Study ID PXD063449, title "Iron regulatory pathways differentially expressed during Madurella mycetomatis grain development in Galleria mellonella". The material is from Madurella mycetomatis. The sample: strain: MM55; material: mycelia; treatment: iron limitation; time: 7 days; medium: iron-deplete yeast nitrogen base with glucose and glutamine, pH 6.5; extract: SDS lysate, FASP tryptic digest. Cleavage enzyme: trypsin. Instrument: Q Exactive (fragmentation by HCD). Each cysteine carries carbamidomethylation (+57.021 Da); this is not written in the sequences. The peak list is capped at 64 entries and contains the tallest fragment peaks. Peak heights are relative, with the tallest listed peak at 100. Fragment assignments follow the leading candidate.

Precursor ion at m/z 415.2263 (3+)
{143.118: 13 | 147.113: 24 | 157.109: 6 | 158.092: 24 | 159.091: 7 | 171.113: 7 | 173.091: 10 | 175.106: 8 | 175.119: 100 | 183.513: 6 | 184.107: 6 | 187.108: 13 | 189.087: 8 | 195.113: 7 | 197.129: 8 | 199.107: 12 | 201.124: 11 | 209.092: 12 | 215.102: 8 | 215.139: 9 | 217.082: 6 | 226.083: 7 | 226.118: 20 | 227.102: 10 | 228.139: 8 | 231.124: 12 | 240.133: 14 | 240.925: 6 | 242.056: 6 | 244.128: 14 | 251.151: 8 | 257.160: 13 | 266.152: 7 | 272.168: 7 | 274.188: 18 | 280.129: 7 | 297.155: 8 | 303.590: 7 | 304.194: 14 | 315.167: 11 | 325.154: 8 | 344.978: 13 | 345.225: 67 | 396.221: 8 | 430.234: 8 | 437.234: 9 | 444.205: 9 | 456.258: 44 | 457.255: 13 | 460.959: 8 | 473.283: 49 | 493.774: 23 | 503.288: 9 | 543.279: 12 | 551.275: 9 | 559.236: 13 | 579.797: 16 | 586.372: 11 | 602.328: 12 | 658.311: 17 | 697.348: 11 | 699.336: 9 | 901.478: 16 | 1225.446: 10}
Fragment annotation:
- 175.12: y1 +R
- 274.19: y2 +V
- 345.23: y3 +A
- 473.28: y4 +Q
- 586.37: y5 +L
- 901.48: y8 +AED
- 215.10: b2 +VD
- 543.28: b5 +KAE
- 658.31: b6 +D
- 157.11: y1-H2O
- 158.09: y1-NH3
- 257.16: y2-NH3
- 456.26: y4-NH3
- 396.22: b4-H2O
- 199.11: b4-NH3++
- 187.11: a2
- 143.12: internal AV-CO
- 171.11: internal AV
- 244.13: internal DK
- 315.17: internal DKA
Candidate sequences:
#1 VDKAEDLQAVR	0.99
Mods: none
Chemical formula: C52H90N16O19
Explained intensity: 51%
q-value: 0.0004
Neutral mass: 1242.657 Da
Cleavage: one end was not made by the enzyme
Order not shown by the fragments: V1-D2, A4-E5